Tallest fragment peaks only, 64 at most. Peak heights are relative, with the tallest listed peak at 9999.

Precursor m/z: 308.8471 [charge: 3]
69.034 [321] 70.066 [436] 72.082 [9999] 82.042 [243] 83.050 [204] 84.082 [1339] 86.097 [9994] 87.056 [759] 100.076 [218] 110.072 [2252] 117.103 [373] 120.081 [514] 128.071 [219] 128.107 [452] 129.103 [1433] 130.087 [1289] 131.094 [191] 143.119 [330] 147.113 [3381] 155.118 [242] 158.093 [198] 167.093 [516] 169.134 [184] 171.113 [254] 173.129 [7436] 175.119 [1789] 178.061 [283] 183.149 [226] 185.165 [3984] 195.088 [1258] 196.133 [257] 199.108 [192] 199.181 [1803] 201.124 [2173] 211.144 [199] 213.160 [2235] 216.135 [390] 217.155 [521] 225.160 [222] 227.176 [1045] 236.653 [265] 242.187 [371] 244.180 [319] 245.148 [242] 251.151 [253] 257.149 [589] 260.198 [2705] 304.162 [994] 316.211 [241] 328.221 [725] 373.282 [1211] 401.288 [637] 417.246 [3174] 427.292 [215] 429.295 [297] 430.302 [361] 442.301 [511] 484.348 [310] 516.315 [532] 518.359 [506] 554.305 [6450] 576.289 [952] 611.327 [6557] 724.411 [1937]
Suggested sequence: SLLGHLER
Probability: 0.99
Next best: none found
Formula: C40H69N13O12 | Calculated mass: 923.5189 Da | Error: +0.7 ppm | Share of listed intensity explained: 54% | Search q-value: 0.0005 | Order not shown by the fragments: S1-L2
Ions assigned: 175.12 is y1+ | 304.16 is y2+ | 417.25 is y3+ | 554.31 is y4+ | 611.33 is y5+ | 724.41 is y6+ | 201.12 is b2+ | 158.09 is y1-NH3+ | 173.13 is a2+ | 143.12 is int. LG-CO | 167.09 is int. GH-CO | 171.11 is int. LG | 195.09 is int. GH | 199.18 is int. LL-CO | 227.18 is int. LL | 251.15 is int. HL | 86.10 is imm L/I | 110.07 is imm H

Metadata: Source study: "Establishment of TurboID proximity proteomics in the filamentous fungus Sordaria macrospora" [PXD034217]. This sample is of Sordaria macrospora origin. Conditions of this sample: material: mycelium; medium: Sordaria Westergaard's medium with 50 nM biotin and 40 mg/L arginine; time: 4 days growth; treatment: biotin boost 10 µM, 30 min; extract: biotin affinity purification (Strep-Tactin). The protease here was trypsin. The instrument used was Q Exactive HF. Fragment peaks have been charge-reduced to 1+ wherever their charge could be determined.